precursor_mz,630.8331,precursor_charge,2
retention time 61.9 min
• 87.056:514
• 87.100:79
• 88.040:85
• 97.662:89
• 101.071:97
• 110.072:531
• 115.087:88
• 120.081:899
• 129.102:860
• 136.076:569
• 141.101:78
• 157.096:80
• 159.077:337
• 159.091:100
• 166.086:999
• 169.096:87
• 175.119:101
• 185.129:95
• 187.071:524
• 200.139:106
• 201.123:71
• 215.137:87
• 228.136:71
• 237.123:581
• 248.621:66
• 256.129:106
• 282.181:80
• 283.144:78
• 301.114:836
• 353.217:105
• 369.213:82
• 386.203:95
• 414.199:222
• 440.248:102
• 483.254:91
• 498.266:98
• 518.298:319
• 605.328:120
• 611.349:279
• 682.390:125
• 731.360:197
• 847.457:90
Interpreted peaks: 87.056 (Imm-N), 88.040 (a1), 120.081 (Imm-F), 141.101 (internal PA-CO), 159.077 (a2), 166.086 (y1), 169.096 (internal PA), 185.129 (internal AL), 187.071 (b2), 200.139 (internal NI-CO), 228.136 (internal NI), 237.123 (y2), 256.129 (internal SPA), 282.181 (internal PAL), 301.114 (b3), 353.217 (internal PALA), 369.213 (internal SPAL), 386.203 (a4), 414.199 (b4), 498.266 (internal K(gg)SPA), 518.298 (y5), 605.328 (y6)
Matches:
1) DANIK(gg)SPALAF (0.99)
Monoisotopic mass: 1259.6510 Da
Precursor error: +0.5 ppm
Share of listed intensity explained: 63%
Bonds covered: 7 of 10
Taxon: Mus musculus
Neutral mass: 1259.652 Da
Stretches of unproven order: D1-A2, P7-L9

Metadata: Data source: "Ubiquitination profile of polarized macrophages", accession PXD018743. Source organism: Mus musculus. Sample conditions: material: macrophages; treatment: lipopolysaccharide; extract: K-ε-GG ubiquitin remnant peptide enrichment. Cleavage enzyme: trypsin. The peptide ions were fragmented by HCD; the mass spectrometer was Q Exactive.